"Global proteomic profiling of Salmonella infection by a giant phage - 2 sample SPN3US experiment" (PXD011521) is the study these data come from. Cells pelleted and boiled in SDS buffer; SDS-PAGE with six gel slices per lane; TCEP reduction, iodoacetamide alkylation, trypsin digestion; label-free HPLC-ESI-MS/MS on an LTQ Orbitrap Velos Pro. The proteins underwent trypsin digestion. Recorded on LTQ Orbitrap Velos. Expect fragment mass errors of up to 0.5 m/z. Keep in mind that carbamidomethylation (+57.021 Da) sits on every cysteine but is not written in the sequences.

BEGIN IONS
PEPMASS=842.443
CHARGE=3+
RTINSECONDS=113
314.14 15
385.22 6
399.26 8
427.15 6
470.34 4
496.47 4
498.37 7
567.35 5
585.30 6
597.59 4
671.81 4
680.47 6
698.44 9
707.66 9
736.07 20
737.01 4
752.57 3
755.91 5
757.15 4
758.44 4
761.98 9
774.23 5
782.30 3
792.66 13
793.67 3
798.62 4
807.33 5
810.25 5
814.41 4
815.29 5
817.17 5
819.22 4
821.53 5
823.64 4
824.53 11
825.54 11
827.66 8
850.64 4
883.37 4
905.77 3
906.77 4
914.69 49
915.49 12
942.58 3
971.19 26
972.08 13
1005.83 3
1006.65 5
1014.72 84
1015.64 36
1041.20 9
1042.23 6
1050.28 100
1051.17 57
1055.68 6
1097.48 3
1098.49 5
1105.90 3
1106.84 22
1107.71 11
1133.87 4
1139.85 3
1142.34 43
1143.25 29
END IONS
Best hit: LEAIASLEDLGAGFALATHDLEIR (confidence 99%)
Mods: none
Explained intensity: 58%
Bond coverage: 12 of 23
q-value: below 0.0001
Residues whose order the peaks leave open: L1-E2, A12-A17, H19-R24
Fragment assignments: 314.14 = b3, 427.15 = b4, 498.37 = b5, 585.30 = b6, 680.47 = b7-H2O, 698.44 = b7, 707.66 = y13++, 736.07 = y14++, 761.98 = y22+++, 782.30 = y6, 792.66 = y15++, 827.66 = b8, 883.37 = y7, 914.69 = y17++, 942.58 = b9, 971.19 = y18++, 1014.72 = y19++, 1041.20 = y20-H2O++, 1050.28 = y20++, 1055.68 = b10, 1106.84 = y21++, 1142.34 = y22++